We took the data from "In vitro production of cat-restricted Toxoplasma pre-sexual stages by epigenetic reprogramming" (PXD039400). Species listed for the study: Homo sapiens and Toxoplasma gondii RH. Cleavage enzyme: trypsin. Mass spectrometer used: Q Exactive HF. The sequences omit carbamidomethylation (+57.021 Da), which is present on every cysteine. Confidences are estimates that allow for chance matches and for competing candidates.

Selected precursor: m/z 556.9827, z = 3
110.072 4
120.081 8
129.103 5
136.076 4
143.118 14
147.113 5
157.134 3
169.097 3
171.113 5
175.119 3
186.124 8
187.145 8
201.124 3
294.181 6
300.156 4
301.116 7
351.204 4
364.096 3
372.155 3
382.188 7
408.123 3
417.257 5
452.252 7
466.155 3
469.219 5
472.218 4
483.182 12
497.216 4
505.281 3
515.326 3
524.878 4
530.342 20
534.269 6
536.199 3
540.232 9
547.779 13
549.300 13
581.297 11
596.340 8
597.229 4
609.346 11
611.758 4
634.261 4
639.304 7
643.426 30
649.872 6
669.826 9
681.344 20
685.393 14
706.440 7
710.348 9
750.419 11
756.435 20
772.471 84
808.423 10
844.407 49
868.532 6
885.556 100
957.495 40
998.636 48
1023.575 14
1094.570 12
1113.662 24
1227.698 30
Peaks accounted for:
129.103	y1-H2O
143.118	a2
147.113	y1
171.113	b2
300.156	b3
301.116	int(AND)
417.257	y3
530.342	y4
643.426	y5
649.872	y11^2+
685.393	y12^2+
772.471	y6
868.532	y7-NH3
885.556	y7
998.636	y8
1113.662	y9
1227.698	y10
Match: AVEAANDLLEIINRK
Confidence in the match: secure, 99%
Lower-ranked matches: none in contention
Modified residues: none | Chemical formula: C72H125N21O24 | Precursor mass error: +3.4 ppm | Bonds covered: 12 of 14 | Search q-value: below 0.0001 | Organism: Toxoplasma gondii | Order not shown by the fragments: A1-V2, N13-R14